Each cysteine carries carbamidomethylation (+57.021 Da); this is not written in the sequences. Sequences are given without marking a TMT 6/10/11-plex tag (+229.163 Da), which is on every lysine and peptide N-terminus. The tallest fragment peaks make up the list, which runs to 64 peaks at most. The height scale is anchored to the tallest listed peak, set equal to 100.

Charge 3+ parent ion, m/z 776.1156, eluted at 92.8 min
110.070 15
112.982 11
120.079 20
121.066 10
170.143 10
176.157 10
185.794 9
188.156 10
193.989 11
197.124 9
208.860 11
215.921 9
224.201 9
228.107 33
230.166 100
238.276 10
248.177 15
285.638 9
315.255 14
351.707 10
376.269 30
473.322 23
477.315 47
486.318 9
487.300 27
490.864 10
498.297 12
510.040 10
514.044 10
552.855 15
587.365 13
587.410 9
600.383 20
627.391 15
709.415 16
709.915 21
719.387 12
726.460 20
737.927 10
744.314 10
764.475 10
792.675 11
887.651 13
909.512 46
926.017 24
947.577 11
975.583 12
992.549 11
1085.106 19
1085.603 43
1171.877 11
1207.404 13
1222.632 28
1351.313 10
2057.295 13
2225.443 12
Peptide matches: {"LGSLFKPTDGFLDTK": "confident, 99%"}
Modified residues: only the fixed ones; Monoisotopic mass: 2325.3553 Da; Precursor mass error: -13.0 ppm; Cleavages seen: 8 of 14; Protein: Vitamin K-dependent protein S (Pros1, Q08761); Location: 410-424
Annotation: {"imm(F)": 120.079, "whole tag": 230.166, "a1": 315.255, "y1": 376.269, "y2": 477.315, "b3": 487.300, "b6^2+": 552.855, "b4": 600.383, "b9^2+": 709.415, "b9^2+ 13C": 709.915, "b10^2+": 737.927, "y6": 909.512, "y14^2+": 992.549, "y9": 1222.632}

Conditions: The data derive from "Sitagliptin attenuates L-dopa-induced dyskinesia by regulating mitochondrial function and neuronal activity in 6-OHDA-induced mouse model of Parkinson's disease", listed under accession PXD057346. organism=Mus musculus. Striatal proteins digested on S-Trap with trypsin/LysC, TMT 11-plex labelled, pooled, high-pH reversed-phase fractionated into 24 fractions; nanoLC on C18 with Orbitrap Exploris 240 plus FAIMS Pro (CV -45/-60), HCD MS/MS. Conditions of this sample: run type: fraction series; material: striatum; mixed conditions: vehicle + L-dopa and sitagliptin + L-dopa; fraction: fraction 05. Proteins were proteolysed with trypsin. How were the spectra acquired? On Orbitrap Exploris 240, using HCD.